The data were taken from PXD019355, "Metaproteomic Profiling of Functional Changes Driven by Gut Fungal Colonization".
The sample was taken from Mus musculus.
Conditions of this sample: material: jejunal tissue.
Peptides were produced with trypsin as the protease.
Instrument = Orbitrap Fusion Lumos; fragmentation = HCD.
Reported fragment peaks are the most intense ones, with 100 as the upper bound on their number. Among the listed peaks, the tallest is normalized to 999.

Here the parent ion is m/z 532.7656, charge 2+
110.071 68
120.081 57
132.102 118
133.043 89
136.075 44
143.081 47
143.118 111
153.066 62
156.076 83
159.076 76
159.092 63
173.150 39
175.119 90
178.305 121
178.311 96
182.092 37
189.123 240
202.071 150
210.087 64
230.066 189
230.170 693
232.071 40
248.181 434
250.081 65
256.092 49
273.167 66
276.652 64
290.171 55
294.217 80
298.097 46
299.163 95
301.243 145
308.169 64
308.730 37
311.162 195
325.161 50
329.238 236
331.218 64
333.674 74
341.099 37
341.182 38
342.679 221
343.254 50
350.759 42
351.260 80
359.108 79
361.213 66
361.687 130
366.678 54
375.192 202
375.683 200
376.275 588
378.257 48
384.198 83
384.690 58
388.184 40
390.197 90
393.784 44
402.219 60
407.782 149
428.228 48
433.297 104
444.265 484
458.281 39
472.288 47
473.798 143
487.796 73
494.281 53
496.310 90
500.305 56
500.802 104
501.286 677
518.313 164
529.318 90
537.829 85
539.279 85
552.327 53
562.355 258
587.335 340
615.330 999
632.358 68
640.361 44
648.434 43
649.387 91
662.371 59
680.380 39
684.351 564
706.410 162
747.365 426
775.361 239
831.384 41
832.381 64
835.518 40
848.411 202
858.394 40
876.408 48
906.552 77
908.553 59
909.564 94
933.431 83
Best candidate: (tmt)-VDGNC(cam)TGL
ID confidence: 50%
Alternatives: (tmt)-VDGNC(cam)TGI (confidence 50%)
Measured neutral mass: 1063.517 Da
Peaks accounted for for the leading candidate:
y1 132.10
y2 189.12
y3 290.17
b1 329.24
b2 444.27
b3 501.29
b4 615.33
b5 775.36
b6 876.41
b7 933.43
b6-H2O 858.39
a1 301.24
a4 587.34
a5 747.37
a6 848.41
C(cam) immonium 133.04
cleaved tag 230.17